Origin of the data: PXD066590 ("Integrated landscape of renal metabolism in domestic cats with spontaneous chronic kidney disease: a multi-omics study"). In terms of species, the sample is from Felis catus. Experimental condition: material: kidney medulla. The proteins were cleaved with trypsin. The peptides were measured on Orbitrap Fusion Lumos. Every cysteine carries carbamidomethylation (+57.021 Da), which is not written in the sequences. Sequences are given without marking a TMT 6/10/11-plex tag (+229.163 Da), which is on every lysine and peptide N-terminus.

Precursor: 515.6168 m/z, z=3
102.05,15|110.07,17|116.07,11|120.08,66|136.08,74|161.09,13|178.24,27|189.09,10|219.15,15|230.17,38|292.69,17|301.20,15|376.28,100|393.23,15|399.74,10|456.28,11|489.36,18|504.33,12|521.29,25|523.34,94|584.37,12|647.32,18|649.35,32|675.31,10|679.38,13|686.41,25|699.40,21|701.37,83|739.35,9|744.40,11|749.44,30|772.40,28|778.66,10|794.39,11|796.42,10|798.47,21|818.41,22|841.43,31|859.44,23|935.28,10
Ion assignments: {"376.28": "y(1)", "523.34": "y(2)", "686.41": "y(3)", "701.37": "b(5)", "772.40": "b(6)", "859.44": "b(7)", "841.43": "b(7)-H2O", "120.08": "immonium F", "136.08": "immonium Y", "230.17": "cleaved tag"}
First choice: GLDADASYFK - 99%
Modified residues: only the fixed ones; Molecular formula: C65[13C]8H111N13[15N]2O21; Mass error: -0.2 ppm; Explained intensity: 54%; Backbone bonds with an ion: 5 of 9; Source protein: Dehydrogenase/reductase 7 (DHRS7, A0ABI7ZD10); Residues: 323-332; Organism: Felis catus